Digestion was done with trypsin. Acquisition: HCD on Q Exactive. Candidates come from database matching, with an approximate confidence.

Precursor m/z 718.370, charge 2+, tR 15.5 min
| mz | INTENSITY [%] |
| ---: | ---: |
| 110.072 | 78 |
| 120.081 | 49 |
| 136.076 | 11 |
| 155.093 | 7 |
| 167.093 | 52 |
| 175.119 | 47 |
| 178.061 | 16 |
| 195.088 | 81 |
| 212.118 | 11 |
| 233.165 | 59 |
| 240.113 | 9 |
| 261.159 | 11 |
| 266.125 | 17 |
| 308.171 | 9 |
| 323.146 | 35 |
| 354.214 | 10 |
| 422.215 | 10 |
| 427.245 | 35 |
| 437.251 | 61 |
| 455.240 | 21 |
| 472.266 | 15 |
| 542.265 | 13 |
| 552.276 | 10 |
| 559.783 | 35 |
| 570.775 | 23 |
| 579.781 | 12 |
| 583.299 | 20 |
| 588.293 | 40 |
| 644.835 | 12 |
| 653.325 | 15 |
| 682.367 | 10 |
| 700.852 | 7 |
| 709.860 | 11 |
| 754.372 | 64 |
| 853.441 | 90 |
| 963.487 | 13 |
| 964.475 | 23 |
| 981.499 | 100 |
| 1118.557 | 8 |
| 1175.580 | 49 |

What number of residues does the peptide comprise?
Peptide length = 12 residues.

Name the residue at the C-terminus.
It is arginine (R).

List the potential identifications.
FIGHQVTTDYVR
ID confidence: 99%

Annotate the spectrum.
H immonium at 110.07 | F immonium at 120.08 | Y immonium at 136.08 | GH-CO internal at 167.09 | y1 at 175.12 | GH internal at 195.09 | a2 at 233.17 | b2 at 261.16 | HQ internal at 266.13 | IGH internal at 308.17 | GHQ internal at 323.15 | GHQV internal at 422.22 | a4 at 427.25 | y3 at 437.25 | b4 at 455.24 | y4 at 552.28 | y9++ at 559.78 | y10-NH3++ at 579.78 | b5 at 583.30 | y10++ at 588.29 | y11++ at 644.84 | y5 at 653.33 | b6 at 682.37 | precursor-NH3++ at 709.86 | y6 at 754.37 | y7 at 853.44 | y8-H2O at 963.49 | y8-NH3 at 964.48 | y8 at 981.50 | y9 at 1118.56 | y10 at 1175.58

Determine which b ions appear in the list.
b2, b4, b5 and b6.

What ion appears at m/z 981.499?
m/z 981.499 is y8: the last 8 residues (QVTTDYVR), charge 1+.

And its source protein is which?
Small ribosomal subunit protein eS1 (rps3ae, O27630, Methanothermobacter thermautotrophicus), residues 82 to 93.